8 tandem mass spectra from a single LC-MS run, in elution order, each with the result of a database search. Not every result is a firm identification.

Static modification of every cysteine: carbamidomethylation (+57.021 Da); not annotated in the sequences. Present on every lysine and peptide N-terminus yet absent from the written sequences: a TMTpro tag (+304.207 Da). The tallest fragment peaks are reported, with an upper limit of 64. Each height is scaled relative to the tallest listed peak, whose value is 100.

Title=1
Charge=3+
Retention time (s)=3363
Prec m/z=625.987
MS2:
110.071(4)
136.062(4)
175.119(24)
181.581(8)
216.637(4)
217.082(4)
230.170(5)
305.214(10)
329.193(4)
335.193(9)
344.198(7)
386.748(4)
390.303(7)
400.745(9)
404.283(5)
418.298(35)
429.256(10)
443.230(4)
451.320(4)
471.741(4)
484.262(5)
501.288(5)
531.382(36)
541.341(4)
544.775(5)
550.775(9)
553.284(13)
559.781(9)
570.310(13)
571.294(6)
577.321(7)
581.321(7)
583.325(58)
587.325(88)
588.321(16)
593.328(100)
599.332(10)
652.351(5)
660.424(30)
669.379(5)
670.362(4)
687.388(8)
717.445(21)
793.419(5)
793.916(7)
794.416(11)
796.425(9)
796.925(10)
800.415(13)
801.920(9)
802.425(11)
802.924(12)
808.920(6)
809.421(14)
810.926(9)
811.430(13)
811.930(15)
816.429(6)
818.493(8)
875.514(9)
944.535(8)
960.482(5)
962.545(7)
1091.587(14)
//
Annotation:
- y1 +R, 175.119
- y3^2+ +TR, 216.637
- b1 +L, 418.298
- b2 +L, 531.382
- b3 +E, 660.424
- b4 +G, 717.445
- b5 +T, 818.493
- b6 +G, 875.514
- b7 +S, 962.545
- b8 +E, 1091.587
- y4-98, 501.288
- y5-98, 588.321
- y6-98, 687.388
- y6-98^2+, 344.198
- y7-98, 816.429
- y9-98, 960.482
- y11-98^2+, 559.781
- b7-18, 944.535
- b13-98^2+, 802.425
- a1, 390.303
- precursor-98^3+, 593.328
- SE internal, 217.082
- intact tag, 305.214
- b13-98^2+ M+1, 802.924
Possible identities:
#1 LLEGTGSEVSS(ph)TRR (65%)
#2 LLEGTGSEVSST(ph)RR (20%)
#3 LLEGTGSEVS(ph)STRR (15%)
The peaks do not settle the modification site.
Protein's organism: Mus musculus

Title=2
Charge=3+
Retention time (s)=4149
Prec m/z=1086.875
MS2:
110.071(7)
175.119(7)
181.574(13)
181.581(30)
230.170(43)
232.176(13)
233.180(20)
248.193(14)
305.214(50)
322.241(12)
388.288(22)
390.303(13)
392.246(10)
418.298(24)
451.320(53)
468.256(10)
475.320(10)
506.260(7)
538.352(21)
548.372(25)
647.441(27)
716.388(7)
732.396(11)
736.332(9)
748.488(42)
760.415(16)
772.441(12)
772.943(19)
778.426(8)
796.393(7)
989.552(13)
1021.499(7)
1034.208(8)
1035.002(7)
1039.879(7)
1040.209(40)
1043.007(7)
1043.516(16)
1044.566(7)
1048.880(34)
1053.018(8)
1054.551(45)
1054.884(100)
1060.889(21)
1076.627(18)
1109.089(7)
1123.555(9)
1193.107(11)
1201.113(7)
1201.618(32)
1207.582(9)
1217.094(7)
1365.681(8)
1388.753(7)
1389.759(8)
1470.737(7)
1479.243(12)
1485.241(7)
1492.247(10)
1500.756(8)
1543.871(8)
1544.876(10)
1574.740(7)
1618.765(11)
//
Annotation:
- y1 +K, 451.320
- y2 +S, 538.352
- y4 +PI, 748.488
- y8, 1076.627
- y12, 1543.871
- y12^2+, 772.441
- y19^2+, 1201.113
- b1 +L, 418.298
- b2 +G, 475.320
- b5-98, 760.415
- b16-98^2+, 1043.007
- a1, 390.303
- a3, 548.372
- PRVD internal, 468.256
- intact tag, 305.214
- y12^2+ M+1, 772.943
- b16-98^2+ M+1, 1043.516
- y12 M+1, 1544.876
Possible identities:
#1 LGTS(ph)DGEEERQEPRVDAGAEPISK (55%)
#2 LGT(ph)SDGEEERQEPRVDAGAEPISK (35%)
The peaks do not settle the modification site.
Protein's organism: Mus musculus

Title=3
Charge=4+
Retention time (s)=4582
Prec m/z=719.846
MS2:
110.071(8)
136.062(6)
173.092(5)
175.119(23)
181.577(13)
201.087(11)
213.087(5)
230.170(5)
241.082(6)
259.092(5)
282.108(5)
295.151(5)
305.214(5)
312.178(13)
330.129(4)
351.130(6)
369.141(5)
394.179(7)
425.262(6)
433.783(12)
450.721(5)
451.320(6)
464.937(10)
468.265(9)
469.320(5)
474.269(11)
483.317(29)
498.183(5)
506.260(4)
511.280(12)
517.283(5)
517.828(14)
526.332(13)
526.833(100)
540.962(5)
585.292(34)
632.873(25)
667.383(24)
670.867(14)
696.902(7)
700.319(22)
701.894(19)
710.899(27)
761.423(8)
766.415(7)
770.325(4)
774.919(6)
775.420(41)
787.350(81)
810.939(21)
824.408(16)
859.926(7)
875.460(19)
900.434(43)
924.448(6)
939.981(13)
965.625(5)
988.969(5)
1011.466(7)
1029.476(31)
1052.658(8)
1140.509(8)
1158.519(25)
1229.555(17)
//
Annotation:
- y1 +R, 175.119
- y2 +H, 312.178
- y3 +L, 425.262
- y4 +C, 585.292
- y5 +D, 700.319
- y6 +S, 787.350
- y6^2+, 394.179
- y7 +L, 900.434
- y7^2+, 450.721
- y8 +E, 1029.476
- y9 +E, 1158.519
- y10 +A, 1229.555
- b2^2+ +KE, 433.783
- b3 +V, 965.625
- b3^2+, 483.317
- b4 +S, 1052.658
- b4^2+, 526.833
- b6^2+ +PD, 632.873
- b9^2+ +S(ph)SE, 824.408
- b10^2+ +A, 859.926
- b11^2+ +E, 924.448
- b12^2+ +E, 988.969
- y2-17, 295.151
- y6-17, 770.325
- y8-18, 1011.466
- y9-18, 1140.509
- b4-18^2+, 517.828
- b7-98^2+, 667.383
- b8-98^2+, 710.899
- b9-98^2+, 775.420
- b10-98^2+, 810.939
- b11-98^2+, 875.460
- b12-98^2+, 939.981
- EA-28 internal, 173.092
- EA internal, 201.087
- PD internal, 213.087
- EE-18 internal, 241.082
- EE internal, 259.092
- EAE internal, 330.129
- immonium H, 110.071
- intact tag, 305.214
Possible identities:
#1 KEVSPDS(ph)SEAEELSDCLHR (85%)
#2 KEVSPDSS(ph)EAEELSDCLHR (15%)
The peaks do not settle the modification site.
Monoisotopic mass: 2875.3556 Da | Bonds covered: 14 of 18 | Protein's organism: Mus musculus

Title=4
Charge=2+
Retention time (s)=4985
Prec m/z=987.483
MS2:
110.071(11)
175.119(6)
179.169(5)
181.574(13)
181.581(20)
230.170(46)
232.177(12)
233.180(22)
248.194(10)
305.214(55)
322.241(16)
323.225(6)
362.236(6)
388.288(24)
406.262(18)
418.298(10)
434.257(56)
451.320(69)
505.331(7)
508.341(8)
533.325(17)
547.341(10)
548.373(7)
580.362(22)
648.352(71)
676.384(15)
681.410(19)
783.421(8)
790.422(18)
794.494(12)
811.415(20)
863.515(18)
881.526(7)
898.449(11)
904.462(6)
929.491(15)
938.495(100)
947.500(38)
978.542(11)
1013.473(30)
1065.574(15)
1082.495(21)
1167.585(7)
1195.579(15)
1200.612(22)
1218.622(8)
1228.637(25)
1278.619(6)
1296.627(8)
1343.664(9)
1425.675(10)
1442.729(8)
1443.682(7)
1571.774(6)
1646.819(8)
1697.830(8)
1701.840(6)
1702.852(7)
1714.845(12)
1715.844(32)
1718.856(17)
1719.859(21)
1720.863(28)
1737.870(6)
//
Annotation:
- y1 +K, 451.320
- y2 +E, 580.362
- y3 +T, 681.410
- y4 +L, 794.494
- b1 +E, 434.257
- b2 +V, 533.325
- b3 +D, 648.352
- b4 +Y, 811.415
- b5 +S, 898.449
- b6 +D, 1013.473
- y5-98, 863.515
- y6-98, 978.542
- y7-98, 1065.574
- y8-98, 1228.637
- y9-98, 1343.664
- y10-98, 1442.729
- b7-98, 1082.495
- b8-98, 1195.579
- b9-98, 1296.627
- b10-98, 1425.675
- a1, 406.262
- a2, 505.331
- a4, 783.421
- precursor-98^2+, 938.495
- intact tag, 305.214
Possible identities:
#1 EVDYSDS(ph)LTEK (99%)
Monoisotopic mass: 1972.9528 Da | Bonds covered: 10 of 10 | Protein's organism: Mus musculus

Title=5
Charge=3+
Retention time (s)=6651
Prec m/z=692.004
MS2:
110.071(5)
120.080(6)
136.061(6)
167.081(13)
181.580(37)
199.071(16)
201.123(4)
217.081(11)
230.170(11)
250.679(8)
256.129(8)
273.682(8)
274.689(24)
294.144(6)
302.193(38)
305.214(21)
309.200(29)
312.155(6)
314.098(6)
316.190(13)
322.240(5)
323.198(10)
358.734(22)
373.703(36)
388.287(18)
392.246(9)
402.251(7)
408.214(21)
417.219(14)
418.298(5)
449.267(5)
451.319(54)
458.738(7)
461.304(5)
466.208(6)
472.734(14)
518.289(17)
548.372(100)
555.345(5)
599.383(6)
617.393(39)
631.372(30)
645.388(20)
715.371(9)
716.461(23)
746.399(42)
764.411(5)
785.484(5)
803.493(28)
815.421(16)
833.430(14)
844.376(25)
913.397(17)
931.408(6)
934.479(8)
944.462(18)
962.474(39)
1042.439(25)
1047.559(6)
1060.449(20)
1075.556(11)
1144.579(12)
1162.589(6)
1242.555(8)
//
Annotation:
- y1 +K, 451.319
- y2 +P, 548.372
- y2^2+, 274.689
- y3 +S(ph), 715.371
- b1 +S, 392.246
- b2 +G, 449.267
- b5 +S(ph)LD, 844.376
- b6 +S, 931.408
- b7 +E, 1060.449
- y3-98, 617.393
- y3-98^2+, 309.200
- y4-98, 716.461
- y4-98^2+, 358.734
- y5-98, 803.493
- y5-98^2+, 402.251
- b3-98, 518.289
- b4-98, 631.372
- b5-98, 746.399
- b6-98, 833.430
- b6-18, 913.397
- b7-98, 962.474
- b7-18, 1042.439
- b8-98, 1075.556
- b9-98, 1162.589
- b9-18, 1242.555
- SE-18 internal, 199.071
- LS internal, 201.123
- SE internal, 217.081
- intact tag, 305.214
Possible identities:
#1 SGS(ph)LDSELSVS(ph)PK (99%)
Monoisotopic mass: 2072.9929 Da | Bonds covered: 8 of 12 | Protein's organism: Mus musculus

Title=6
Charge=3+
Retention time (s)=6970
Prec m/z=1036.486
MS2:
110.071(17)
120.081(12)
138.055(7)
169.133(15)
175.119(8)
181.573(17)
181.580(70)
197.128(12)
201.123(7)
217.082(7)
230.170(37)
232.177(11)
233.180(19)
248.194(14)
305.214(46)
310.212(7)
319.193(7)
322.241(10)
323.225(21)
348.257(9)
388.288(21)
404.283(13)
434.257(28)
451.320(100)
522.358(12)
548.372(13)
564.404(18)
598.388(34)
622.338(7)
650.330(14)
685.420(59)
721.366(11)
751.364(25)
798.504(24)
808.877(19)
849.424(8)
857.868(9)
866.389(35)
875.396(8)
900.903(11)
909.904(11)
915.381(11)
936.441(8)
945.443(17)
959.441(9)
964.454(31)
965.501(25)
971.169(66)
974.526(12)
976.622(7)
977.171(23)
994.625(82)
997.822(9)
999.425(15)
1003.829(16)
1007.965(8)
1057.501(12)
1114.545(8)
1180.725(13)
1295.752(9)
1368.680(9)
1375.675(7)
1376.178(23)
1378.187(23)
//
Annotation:
- y1 +K, 451.320
- y2 +F, 598.388
- y3 +S, 685.420
- y4 +I, 798.504
- y6 +PV, 994.625
- y8 +SV, 1180.725
- y9 +D, 1295.752
- b1 +E, 434.257
- b3 +SE, 650.330
- b4 +A, 721.366
- b5 +Q, 849.424
- b6 +D, 964.454
- y6-18, 976.622
- b10-98, 1375.675
- b13-98^2+, 857.868
- b14-98^2+, 915.381
- a3, 622.338
- precursor-98^3+, 1003.829
- PVI internal, 310.212
- immonium F, 120.081
- intact tag, 305.214
Possible identities:
#1 ESEAQDS(ph)VSRGS(ph)DDSVPVISFK (60%)
#2 ESEAQDSVS(ph)RGS(ph)DDSVPVISFK (20%)
#3 ESEAQDS(ph)VS(ph)RGSDDSVPVISFK (15%)
The peaks do not settle the modification site.
Protein's organism: Mus musculus

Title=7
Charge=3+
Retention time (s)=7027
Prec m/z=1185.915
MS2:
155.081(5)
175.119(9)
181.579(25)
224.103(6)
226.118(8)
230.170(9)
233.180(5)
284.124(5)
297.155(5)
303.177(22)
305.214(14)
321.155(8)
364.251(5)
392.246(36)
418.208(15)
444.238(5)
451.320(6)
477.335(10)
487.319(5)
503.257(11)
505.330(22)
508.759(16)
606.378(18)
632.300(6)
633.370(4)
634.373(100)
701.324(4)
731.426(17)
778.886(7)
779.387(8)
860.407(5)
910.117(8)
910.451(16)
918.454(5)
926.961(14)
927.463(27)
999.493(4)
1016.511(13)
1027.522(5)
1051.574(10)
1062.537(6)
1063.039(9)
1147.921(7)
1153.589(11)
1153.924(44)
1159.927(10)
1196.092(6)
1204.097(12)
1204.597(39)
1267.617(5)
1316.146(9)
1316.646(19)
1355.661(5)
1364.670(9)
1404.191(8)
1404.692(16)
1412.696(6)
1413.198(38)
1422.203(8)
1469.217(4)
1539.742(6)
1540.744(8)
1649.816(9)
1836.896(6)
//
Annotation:
- y1 +R, 175.119
- y3 +AG, 303.177
- y5 +AE, 503.257
- y6 +E, 632.300
- y8^2+ +VR, 444.238
- y9 +E, 1016.511
- y9^2+, 508.759
- y14^2+, 778.886
- y18^2+, 926.961
- y21^2+ +ASL, 1062.537
- y24^2+ +PGE, 1204.097
- b1 +S, 392.246
- b2 +L, 505.330
- b3 +E, 634.373
- b4 +P, 731.426
- y9-17, 999.493
- y12-17, 1355.661
- y14-17, 1539.742
- y18-17^2+, 918.454
- y29-98^2+, 1412.696
- b2-18, 487.319
- b8-98, 1051.574
- a1, 364.251
- a2, 477.335
- a3, 606.378
- PG internal, 155.081
- PGA internal, 226.118
- PGE internal, 284.124
- PGAA internal, 297.155
- intact tag, 305.214
- y14^2+ M+1, 779.387
- y18^2+ M+1, 927.463
- y21^2+ M+1, 1063.039
- y14-17 M+1, 1540.744
Possible identities:
#1 SLEPPPGS(ph)PGEASLPGAAPSLQDEVREAEAGR (90%)
Monoisotopic mass: 3554.7215 Da | Bonds covered: 14 of 31 | Protein's organism: Mus musculus

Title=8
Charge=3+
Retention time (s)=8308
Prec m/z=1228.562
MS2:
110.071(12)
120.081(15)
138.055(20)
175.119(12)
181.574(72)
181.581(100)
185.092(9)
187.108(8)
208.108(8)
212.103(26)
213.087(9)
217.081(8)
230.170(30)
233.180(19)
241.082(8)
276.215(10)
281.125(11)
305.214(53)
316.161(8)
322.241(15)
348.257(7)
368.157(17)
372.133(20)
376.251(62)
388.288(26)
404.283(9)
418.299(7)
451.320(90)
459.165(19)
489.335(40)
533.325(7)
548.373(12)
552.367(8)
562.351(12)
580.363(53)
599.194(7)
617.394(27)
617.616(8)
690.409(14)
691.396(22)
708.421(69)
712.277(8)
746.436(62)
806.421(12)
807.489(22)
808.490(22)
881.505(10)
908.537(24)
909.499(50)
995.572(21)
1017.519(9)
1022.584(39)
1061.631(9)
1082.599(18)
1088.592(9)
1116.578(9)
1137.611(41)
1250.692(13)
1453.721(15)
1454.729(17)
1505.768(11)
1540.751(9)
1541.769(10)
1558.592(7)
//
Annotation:
- y1 +K, 451.320
- y2 +E, 580.363
- y3 +Q, 708.421
- y4 +V, 807.489
- y5 +T, 908.537
- y6 +S, 995.572
- y7 +S, 1082.599
- y10 +PNC, 1453.721
- b1 +A, 376.251
- b2 +I, 489.335
- b3 +Q, 617.394
- b4 +E, 746.436
- b5 +Y, 909.499
- b6 +I, 1022.584
- b7 +D, 1137.611
- b8 +L, 1250.692
- y2-18, 562.351
- y3-18, 690.409
- y3-17, 691.396
- a1, 348.257
- a5, 881.505
- PN internal, 212.103
- DT internal, 217.081
- PNC internal, 372.133
- PNCS internal, 459.165
- intact tag, 305.214
- y4 M+1, 808.490
- y10 M+1, 1454.729
Possible identities:
#1 AIQEYIDLSS(ph)DTEDVS(ph)PNCSSTVQEK (25%)
#2 AIQEYIDLS(ph)SDTEDVS(ph)PNCSSTVQEK (20%)
#3 AIQEYIDLS(ph)S(ph)DTEDVSPNCSSTVQEK (20%)
#4 AIQEYIDLSS(ph)DT(ph)EDVSPNCSSTVQEK (10%)
The peaks do not settle the modification site.

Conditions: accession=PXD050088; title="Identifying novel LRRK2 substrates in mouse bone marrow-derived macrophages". The sample originates from Mus musculus. Cells lysed in urea buffer, reduced, alkylated, digested with LysC and trypsin, TMTpro 16-plex labelled and pooled. Phosphopeptides enriched by sequential metal oxide affinity chromatography (SMOAC), basic reversed-phase fractionated, analysed on an Orbitrap Eclipse with HCD MS2 or SPS MS3. The proteins had been digested by trypsin. Note that the data were acquired on Orbitrap Eclipse with HCD fragmentation.